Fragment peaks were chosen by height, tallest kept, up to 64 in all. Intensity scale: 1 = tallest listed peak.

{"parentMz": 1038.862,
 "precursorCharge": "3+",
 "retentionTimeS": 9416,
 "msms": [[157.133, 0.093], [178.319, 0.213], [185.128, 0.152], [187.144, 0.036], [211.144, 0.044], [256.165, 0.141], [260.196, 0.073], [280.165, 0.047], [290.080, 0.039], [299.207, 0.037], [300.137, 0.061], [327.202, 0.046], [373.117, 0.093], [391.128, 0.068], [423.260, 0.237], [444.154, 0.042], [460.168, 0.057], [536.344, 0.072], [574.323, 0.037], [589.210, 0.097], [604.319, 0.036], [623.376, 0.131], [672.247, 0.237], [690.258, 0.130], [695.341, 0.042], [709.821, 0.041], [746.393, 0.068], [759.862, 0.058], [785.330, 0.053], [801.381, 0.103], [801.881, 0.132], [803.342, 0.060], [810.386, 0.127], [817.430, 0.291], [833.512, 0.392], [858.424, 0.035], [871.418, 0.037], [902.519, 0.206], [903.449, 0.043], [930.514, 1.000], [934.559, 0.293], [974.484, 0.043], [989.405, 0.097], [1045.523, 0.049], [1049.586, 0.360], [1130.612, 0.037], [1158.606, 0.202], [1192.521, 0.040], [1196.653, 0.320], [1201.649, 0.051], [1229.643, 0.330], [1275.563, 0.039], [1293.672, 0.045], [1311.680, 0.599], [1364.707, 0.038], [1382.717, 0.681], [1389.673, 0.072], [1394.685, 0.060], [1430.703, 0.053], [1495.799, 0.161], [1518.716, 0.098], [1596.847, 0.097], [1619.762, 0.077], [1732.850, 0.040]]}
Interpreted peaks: 260.196 [y2+ +LK] | 423.260 [y3+ +Y] | 536.344 [y4+ +I] | 623.376 [y5+ +S] | 833.512 [y7+ +PL] | 934.559 [y8+ +T] | 1049.586 [y9+ +D] | 1196.653 [y10+ +F] | 1311.680 [y11+ +D] | 1382.717 [y12+ +A] | 1495.799 [y13+ +L] | 1596.847 [y14+ +T] | 1394.685 [y24++] | 185.128 [b2+ +LA] | 256.165 [b3+ +A] | 327.202 [b4+ +A] | 817.430 [b8+] | 930.514 [b9+ +I] | 1158.606 [b11+ +PM] | 1229.643 [b12+ +A] | 1389.673 [b13+ +C[Carbamidomethyl]] | 695.341 [b13++] | 1518.716 [b14+ +E] | 759.862 [b14++] | 1619.762 [b15+ +T] | 810.386 [b15++] | 1732.850 [b16+ +L] | 1293.672 [y11-H2O+] | 1364.707 [y12-H2O+] | 801.381 [b15-H2O++] | 157.133 [a2+] | 299.207 [a4+] | 902.519 [a9+] | 1130.612 [a11+] | 1201.649 [a12+] | 211.144 [IP internal] | 290.080 [C[Carbamidomethyl]E internal] | 300.137 [PMA internal] | 373.117 [C[Carbamidomethyl]ET-H2O internal] | 391.128 [C[Carbamidomethyl]ET internal] | 460.168 [PMAC[Carbamidomethyl] internal] | 574.323 [PLSIY internal] | 589.210 [PMAC[Carbamidomethyl]E internal] | 690.258 [PMAC[Carbamidomethyl]ET internal] | 801.881 [b15-H2O++ 13C]
Peptide call: LAAAGYNRIPMAC[Carbamidomethyl]ETLADFDTPLSIYLK
Reliability: near certain
Other candidates: n/a
Modifications: carbamidomethylation on C13
Molecular formula: C140H220N34O42S2
Calculated monoisotopic mass: 3113.5566 Da
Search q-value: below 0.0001
Observed mass: 3113.564 Da
Order not shown by the fragments: L1-A2, G5-R8, P10-M11, P22-L23, L27-K28

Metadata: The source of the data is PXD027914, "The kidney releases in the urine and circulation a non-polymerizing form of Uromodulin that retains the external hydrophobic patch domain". Sample details: organism: Homo sapiens; method: Orbitrap Fusion Lumos, trypsin digest, EThcD. For digestion, trypsin was used. The data were collected using HCD fragmentation.